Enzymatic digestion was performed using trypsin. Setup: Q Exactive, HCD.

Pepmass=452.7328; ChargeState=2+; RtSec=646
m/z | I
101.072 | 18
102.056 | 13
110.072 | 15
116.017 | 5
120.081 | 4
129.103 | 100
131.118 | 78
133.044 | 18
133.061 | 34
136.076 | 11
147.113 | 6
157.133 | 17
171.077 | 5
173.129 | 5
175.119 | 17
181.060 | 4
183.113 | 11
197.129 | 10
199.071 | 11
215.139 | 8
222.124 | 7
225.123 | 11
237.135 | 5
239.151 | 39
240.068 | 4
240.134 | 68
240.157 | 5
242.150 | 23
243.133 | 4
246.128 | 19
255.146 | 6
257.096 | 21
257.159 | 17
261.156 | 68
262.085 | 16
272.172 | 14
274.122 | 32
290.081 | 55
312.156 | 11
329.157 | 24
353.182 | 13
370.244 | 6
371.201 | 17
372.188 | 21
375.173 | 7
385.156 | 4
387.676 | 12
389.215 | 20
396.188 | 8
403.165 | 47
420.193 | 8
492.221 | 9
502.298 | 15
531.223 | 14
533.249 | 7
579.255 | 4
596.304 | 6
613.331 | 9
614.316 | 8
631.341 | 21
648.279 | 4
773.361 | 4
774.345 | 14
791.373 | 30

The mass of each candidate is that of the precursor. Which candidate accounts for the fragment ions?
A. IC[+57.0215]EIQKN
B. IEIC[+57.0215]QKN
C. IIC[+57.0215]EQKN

A, i.e. IC[+57.0215]EIQKN. Compare the matched b and y ions: 9 for A, 6 for B and 5 for C.

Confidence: very strong
Peaks accounted for:
101.072 → imm(Q)
102.056 → imm(E)
133.044 → imm(C(cam))
133.061 → y1
246.128 → a2
261.156 → y2
274.122 → b2
370.244 → internal IQK
371.201 → y3-H2O
372.188 → y3-NH3
375.173 → a3
385.156 → b3-H2O
387.676 → y6-NH3(2+)
389.215 → y3
396.188 → y6(2+)
403.165 → b3
502.298 → y4
531.223 → internal C[+57.0215]EIQ
613.331 → y5-H2O
614.316 → y5-NH3
631.341 → y5
773.361 → y6-H2O
774.345 → y6-NH3
791.373 → y6